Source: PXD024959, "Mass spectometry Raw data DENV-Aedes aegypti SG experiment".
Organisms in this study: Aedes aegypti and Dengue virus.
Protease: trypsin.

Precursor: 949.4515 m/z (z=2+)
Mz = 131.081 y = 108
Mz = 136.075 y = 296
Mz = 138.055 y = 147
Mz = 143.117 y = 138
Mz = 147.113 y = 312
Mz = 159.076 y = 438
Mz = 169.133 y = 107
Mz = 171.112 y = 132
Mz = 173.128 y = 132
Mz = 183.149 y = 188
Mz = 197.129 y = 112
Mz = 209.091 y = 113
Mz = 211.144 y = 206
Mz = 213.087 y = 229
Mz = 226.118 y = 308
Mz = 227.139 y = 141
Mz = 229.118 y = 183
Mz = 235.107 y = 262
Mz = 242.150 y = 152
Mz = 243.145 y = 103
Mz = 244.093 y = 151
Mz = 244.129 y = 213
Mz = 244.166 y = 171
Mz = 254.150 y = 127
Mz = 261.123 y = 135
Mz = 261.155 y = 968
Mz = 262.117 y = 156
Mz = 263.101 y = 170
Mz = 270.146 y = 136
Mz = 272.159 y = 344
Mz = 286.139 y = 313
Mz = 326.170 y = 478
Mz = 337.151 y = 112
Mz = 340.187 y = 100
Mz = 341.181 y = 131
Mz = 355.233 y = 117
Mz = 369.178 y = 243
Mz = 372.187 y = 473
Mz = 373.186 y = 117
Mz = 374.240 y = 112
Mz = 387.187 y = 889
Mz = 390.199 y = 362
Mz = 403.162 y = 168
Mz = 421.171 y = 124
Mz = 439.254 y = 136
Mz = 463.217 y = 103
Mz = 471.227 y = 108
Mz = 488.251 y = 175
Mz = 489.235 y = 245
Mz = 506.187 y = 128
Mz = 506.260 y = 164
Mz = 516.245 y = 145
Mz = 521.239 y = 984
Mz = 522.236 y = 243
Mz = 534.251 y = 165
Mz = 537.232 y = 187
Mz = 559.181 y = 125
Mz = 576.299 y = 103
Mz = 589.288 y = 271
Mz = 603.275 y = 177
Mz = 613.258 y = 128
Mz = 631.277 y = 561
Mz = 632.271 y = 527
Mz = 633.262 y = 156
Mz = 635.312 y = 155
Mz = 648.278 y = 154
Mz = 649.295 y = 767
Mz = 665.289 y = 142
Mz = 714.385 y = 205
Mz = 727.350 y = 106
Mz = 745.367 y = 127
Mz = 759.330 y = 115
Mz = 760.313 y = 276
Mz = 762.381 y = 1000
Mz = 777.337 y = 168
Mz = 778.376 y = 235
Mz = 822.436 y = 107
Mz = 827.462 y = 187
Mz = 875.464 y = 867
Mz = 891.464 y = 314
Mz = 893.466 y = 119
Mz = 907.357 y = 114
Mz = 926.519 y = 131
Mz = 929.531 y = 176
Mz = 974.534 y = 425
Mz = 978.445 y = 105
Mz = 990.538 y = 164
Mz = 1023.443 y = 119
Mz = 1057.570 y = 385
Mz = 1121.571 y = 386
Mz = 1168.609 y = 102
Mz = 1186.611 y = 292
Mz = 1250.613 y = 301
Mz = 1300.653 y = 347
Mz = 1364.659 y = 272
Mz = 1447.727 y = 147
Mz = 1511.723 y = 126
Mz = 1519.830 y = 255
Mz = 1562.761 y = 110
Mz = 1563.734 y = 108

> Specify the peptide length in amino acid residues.
It has 16 residues.

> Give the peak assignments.
y1	147.113
y2	261.155
y3	390.199
y4	521.239
y5	649.295
y6	762.381
y7	875.464
y8	974.534
y9	1121.571
y10	1250.613
y11	1364.659
y12	1511.723
b2	159.076
b3	272.159
b4	387.187
b5	534.251
b7	777.337
b9	1023.443
y2-18	243.145
y2-17	244.129
y3-18	372.187
y5-17	632.271
y9-64	1057.570
y10-64	1186.611
y11-64	1300.653
y12-64	1447.727
b3-18	254.150
b4-18	369.178
b5-18	516.245
b6-17	631.277
b7-18	759.330
b7-17	760.313
b8-17	907.357
a2	131.081
a3	244.166
a5	506.260
int. GL-28	143.117
int. GL	171.112
int. LD	229.118
int. DF-28	235.107
int. LQ	242.150
int. NE	244.093
int. FN	262.117
int. DF	263.101
int. GLD	286.139
int. LLQ	355.233
int. EM(+15.99)VL	489.235
int. DFNE	506.187

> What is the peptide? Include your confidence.
TGLDFNEM(+15.99)VLLQMENK (confident, 99%)